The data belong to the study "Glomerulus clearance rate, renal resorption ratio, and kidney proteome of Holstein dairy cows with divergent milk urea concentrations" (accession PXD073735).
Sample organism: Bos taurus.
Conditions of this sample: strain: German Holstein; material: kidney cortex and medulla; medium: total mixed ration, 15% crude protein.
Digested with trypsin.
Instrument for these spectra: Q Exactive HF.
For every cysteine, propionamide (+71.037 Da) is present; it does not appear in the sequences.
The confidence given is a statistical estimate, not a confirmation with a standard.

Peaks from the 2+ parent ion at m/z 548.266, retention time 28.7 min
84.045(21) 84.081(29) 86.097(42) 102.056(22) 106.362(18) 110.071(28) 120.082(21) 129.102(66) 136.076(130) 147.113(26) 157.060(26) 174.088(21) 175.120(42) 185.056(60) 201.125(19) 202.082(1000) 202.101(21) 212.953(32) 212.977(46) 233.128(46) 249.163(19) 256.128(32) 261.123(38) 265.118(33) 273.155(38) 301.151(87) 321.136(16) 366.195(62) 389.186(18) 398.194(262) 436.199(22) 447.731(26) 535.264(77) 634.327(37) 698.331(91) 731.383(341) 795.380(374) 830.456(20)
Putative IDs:
  SNVPYVM[Oxidation]NR (secure, 99%)
Elemental formula: C46H74N14O15S
Cleavages seen: 6 of 8
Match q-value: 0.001
Protein's organism: Bos taurus
Neutral mass: 1094.517 Da
Cleavage: one end was not made by the enzyme
Identified fragments: 136.076 -> immonium Y | 174.088 -> a2 | 175.120 -> y1 | 185.056 -> b2-NH3 | 202.082 -> b2 | 233.128 -> int. PY-CO | 261.123 -> int. PY | 273.155 -> a3 | 301.151 -> b3 | 366.195 -> y6-CH4SO++ | 398.194 -> y6++ | 436.199 -> y3 | 447.731 -> y7++ | 535.264 -> y4 | 698.331 -> y5 | 731.383 -> y6-CH4SO | 795.380 -> y6 | 830.456 -> y7-CH4SO